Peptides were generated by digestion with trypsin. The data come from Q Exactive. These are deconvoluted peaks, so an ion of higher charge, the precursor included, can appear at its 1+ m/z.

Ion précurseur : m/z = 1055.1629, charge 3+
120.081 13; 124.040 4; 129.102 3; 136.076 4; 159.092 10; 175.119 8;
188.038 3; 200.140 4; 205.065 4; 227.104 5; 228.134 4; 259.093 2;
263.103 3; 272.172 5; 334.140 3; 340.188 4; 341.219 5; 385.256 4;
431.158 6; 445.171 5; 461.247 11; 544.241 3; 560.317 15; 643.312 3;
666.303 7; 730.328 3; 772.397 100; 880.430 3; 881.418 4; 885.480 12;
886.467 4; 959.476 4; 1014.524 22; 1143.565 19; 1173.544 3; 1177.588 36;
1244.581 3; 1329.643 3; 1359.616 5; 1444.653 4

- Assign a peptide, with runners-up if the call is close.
  GM(+15.99)PEIVKDVEDTELFDWEEIPDVSAQR 99%

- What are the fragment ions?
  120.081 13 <imm(F)>; 124.040 4 <?>; 129.102 3 <?>; 136.076 4 <?>; 159.092 10 <imm(W)>; 175.119 8 <y1>;
188.038 3 <?>; 200.140 4 <?>; 205.065 4 <b2>; 227.104 5 <int. PE>; 228.134 4 <?>; 259.093 2 <int. EE>;
263.103 3 <int. FD>; 272.172 5 <?>; 334.140 3 <?>; 340.188 4 <int. PEI>; 341.219 5 <?>; 385.256 4 <?>;
431.158 6 <b4>; 445.171 5 <int. WEE>; 461.247 11 <y4>; 544.241 3 <b5>; 560.317 15 <y5>; 643.312 3 <b6>;
666.303 7 <?>; 730.328 3 <b13²⁺>; 772.397 100 <y7>; 880.430 3 <?>; 881.418 4 <?>; 885.480 12 <y8>;
886.467 4 <?>; 959.476 4 <?>; 1014.524 22 <y9>; 1143.565 19 <y10>; 1173.544 3 <?>; 1177.588 36 <?>;
1244.581 3 <?>; 1329.643 3 <y11>; 1359.616 5 <?>; 1444.653 4 <?>